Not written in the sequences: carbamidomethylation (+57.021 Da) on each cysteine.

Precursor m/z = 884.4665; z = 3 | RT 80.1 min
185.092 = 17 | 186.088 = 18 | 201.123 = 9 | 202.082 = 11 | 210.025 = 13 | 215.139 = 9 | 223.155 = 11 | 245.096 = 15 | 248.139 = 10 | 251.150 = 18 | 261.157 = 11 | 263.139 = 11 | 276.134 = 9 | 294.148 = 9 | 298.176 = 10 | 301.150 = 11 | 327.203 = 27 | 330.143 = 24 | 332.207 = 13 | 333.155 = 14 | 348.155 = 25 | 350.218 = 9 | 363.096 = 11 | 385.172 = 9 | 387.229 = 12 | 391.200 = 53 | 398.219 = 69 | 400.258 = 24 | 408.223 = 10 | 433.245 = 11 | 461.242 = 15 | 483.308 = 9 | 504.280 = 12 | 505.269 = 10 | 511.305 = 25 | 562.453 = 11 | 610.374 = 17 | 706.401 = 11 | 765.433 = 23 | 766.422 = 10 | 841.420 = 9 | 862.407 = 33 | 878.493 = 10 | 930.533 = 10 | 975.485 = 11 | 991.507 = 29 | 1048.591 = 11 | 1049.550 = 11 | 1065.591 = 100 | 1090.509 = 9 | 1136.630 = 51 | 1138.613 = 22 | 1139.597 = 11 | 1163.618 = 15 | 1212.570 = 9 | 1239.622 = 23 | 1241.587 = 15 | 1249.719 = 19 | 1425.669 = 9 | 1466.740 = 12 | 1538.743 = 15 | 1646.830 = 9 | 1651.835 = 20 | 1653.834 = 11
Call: LFHLVPSIIGVNNHECGFLLPM(ox)K
Probability: 0.90
Other candidates: n/a
Monoisotopic mass: 2650.3764 Da
Bonds covered: 7 of 22
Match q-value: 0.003
Order not shown by the fragments: L1-F2, P6-L19, M22-K23
Annotation: 261.157 -> b2 | 294.148 -> y2 | 327.203 -> y3-CH4SO | 391.200 -> y3 | 398.219 -> b3 | 483.308 -> a4 | 504.280 -> y4 | 511.305 -> b4 | 610.374 -> b5

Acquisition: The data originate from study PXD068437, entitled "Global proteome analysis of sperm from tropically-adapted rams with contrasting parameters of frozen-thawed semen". Source organism: Ovis aries. Experimental condition: strain: hair sheep. The digest was prepared with trypsin. Mass spectrometer used: Q Exactive Plus.